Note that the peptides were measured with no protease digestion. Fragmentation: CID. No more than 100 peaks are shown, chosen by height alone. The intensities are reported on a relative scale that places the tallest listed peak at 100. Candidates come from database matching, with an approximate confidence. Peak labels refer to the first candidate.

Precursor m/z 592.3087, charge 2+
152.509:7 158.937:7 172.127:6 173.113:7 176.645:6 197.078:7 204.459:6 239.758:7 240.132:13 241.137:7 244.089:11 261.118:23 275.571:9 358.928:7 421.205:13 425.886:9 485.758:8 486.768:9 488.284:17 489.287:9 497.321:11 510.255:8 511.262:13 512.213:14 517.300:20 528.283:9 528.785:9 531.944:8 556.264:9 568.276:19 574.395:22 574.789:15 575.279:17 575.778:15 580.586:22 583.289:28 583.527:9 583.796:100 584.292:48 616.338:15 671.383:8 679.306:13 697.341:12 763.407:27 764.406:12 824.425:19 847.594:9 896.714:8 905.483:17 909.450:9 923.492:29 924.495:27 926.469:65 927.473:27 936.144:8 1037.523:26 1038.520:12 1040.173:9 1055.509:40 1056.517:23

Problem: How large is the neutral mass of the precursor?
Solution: From (m/z − 1.00728) × 2 we get 1182.603 Da.

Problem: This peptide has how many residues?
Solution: It has 9 residues.

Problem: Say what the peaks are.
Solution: 261.118 [y2 +NQ], 488.284 [y4 +KV], 616.338 [y5 +Q], 763.407 [y6 +F], 926.469 [y7 +Y], 1055.509 [y8 +E], 421.205 [b3 +KEY], 568.276 [b4 +F], 824.425 [b6 +QK], 923.492 [b7 +V], 1037.523 [b8 +N], 244.089 [y2-NH3], 909.450 [y7-NH3], 240.132 [b2-H2O], 679.306 [b5-NH3], 905.483 [b7-H2O], 583.796 [p-NH3²⁺], 489.287 [y4+i], 584.292 [p-NH3²⁺+i], 764.406 [y6+i], 924.495 [b7+i], 927.473 [y7+i], 1038.520 [b8+i], 1056.517 [y8+i]

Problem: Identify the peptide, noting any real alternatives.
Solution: KEYFQKVNQ
ID confidence: secure, 99%

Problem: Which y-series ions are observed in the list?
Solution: y2, y4, y5, y6, y7 and y8.

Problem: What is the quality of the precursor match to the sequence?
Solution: The error is -0.4 ppm, given a calculated m/z of 592.3089.

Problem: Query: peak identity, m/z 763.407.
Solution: m/z 763.407, ion y6, the last 6 residues (FQKVNQ), charge 1+.